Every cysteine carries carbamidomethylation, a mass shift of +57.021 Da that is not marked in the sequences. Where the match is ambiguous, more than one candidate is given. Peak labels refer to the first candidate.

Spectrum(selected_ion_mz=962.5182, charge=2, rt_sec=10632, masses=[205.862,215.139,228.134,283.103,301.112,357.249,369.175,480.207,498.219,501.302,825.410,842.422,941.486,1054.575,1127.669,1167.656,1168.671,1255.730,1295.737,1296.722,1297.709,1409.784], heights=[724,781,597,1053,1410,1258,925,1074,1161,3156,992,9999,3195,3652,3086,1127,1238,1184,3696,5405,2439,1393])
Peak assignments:
  357.249 y3 +PLK
  501.302 y5 +GS
  842.422 y8 +PED
  941.486 y9 +V
  1054.575 y10 +L
  1167.656 y11 +L
  1409.784 y13 +LE
  301.112 b3 +QGD
  283.103 b3-H2O
  498.219 b5-NH3
  215.139 internal LT
Best hit: QGDLTLELLVPEDGSPLK, very strong
PTMs: none
Molecular formula: C85H142N20O30
Calculated monoisotopic mass: 1923.0201 Da
Precursor error: +0.9 ppm
Bond coverage: 8 of 17
Protein: Resistance-Nodulation-Cell Division (RND) divalent metal cation efflux membrane fusion protein CzcB (czcB, Q9I0W1)
Residues: 53-70
Neutral mass: 1923.022 Da
Residues whose order the peaks leave open: Q1-D3, L4-T5, L6-E7, P11-D13, G14-S15, P16-K18

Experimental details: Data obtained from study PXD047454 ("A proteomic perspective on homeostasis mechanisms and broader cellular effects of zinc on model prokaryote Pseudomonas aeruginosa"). Material from Pseudomonas aeruginosa PAO1 was analysed. Sample conditions: material: cells; medium: M9 minimal medium; time: 16 h (mid-log phase). Digestion protease: trypsin. The peptides were measured on Q Exactive.